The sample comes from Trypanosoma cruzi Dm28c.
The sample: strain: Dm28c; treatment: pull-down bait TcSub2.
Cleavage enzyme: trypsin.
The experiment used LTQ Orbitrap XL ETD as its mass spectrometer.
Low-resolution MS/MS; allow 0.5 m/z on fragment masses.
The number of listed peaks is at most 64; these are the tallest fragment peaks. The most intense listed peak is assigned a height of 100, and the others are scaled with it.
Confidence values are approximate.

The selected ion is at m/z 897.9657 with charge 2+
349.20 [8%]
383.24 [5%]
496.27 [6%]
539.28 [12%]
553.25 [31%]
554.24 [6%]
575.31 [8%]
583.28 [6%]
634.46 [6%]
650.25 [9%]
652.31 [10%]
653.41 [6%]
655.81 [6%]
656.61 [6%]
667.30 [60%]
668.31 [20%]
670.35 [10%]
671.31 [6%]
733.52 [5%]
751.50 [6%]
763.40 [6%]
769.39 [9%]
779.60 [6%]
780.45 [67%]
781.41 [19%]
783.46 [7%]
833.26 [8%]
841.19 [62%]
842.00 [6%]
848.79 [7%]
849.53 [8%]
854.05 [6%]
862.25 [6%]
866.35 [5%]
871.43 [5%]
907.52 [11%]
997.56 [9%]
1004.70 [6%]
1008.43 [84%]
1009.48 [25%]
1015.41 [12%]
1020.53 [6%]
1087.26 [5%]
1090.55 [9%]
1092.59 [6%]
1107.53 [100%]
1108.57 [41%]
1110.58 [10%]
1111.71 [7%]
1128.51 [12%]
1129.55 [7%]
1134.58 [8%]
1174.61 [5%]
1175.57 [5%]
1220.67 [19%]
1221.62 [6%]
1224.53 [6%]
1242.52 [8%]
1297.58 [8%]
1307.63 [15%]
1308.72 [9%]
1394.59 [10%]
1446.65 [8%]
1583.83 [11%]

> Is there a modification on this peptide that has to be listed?
Negative.

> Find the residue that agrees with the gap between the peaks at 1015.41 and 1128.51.
Delta = 113.10; match: leucine or isoleucine (L/I) (residue mass 113.08).

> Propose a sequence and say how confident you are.
1) LSEASSIVDILNGFSSR (99%)

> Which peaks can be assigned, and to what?
349.20 -> y3; 383.24 -> b4-H2O; 496.27 -> y4; 553.25 -> y5; 575.31 -> b6; 650.25 -> y6-NH3; 667.30 -> y6; 668.31 -> y6 13C; 670.35 -> b7-H2O; 733.52 -> y14(2+); 763.40 -> y7-NH3; 769.39 -> b8-H2O; 780.45 -> y7; 781.41 -> y7 13C; 841.19 -> y16(2+); 997.56 -> b10-H2O; 1008.43 -> y9; 1009.48 -> y9 13C; 1015.41 -> b10; 1090.55 -> y10-NH3; 1107.53 -> y10; 1108.57 -> y10 13C; 1110.58 -> b11-H2O; 1111.71 -> b11-H2O 13C; 1128.51 -> b11; 1129.55 -> b11 13C; 1220.67 -> y11; 1221.62 -> y11 13C; 1224.53 -> b12-H2O; 1242.52 -> b12; 1307.63 -> y12; 1308.72 -> y12 13C; 1394.59 -> y13; 1446.65 -> b14

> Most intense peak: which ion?
m/z 1107.53: y10, the last 10 residues (VDILNGFSSR), charge 1+.

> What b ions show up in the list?
b6, b10, b11, b12 and b14.

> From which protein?
Retrotransposon hot spot (RHS) protein (TCDM_02054, V5BNA2), residues 409 to 425.